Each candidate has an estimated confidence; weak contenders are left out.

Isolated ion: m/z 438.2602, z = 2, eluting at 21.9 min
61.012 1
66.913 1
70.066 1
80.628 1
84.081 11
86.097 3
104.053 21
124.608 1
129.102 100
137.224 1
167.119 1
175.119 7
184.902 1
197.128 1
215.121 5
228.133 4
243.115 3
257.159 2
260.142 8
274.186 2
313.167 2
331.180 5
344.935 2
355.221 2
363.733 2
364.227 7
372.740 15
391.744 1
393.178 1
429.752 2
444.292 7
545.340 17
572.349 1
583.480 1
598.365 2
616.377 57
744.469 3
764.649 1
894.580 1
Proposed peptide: MKATGIVR - secure
Modifications: none
Precursor error: -0.0 ppm
Matched intensity: 57%
Cleavages seen: 6 of 7
Taxon: Bacillus atrophaeus
Measured neutral mass: 874.506 Da
What each peak is:
61.012 1 none
66.913 1 none
70.066 1 none
80.628 1 none
84.081 11 imm. K-17
86.097 3 imm. L/I
104.053 21 imm. M
124.608 1 none
129.102 100 none
137.224 1 none
167.119 1 none
175.119 7 y1
184.902 1 none
197.128 1 none
215.121 5 none
228.133 4 none
243.115 3 b2-17
257.159 2 y2-17
260.142 8 b2
274.186 2 y2
313.167 2 b3-18
331.180 5 b3
344.935 2 none
355.221 2 none
363.733 2 y7-18^2
364.227 7 y7-17^2
372.740 15 y7^2
391.744 1 none
393.178 1 none
429.752 2 none
444.292 7 y4
545.340 17 y5
572.349 1 none
583.480 1 none
598.365 2 y6-18
616.377 57 y6
744.469 3 y7
764.649 1 none
894.580 1 none

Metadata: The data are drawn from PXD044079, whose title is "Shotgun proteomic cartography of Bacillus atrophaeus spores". Sample from Bacillus atrophaeus ATCC 9372. Conditions of this sample: strain: ATCC 9372; material: spores; extract: SDS-PAGE single band, trypsin digest. Protease for the digest: trypsin. Which instrument? Q Exactive HF.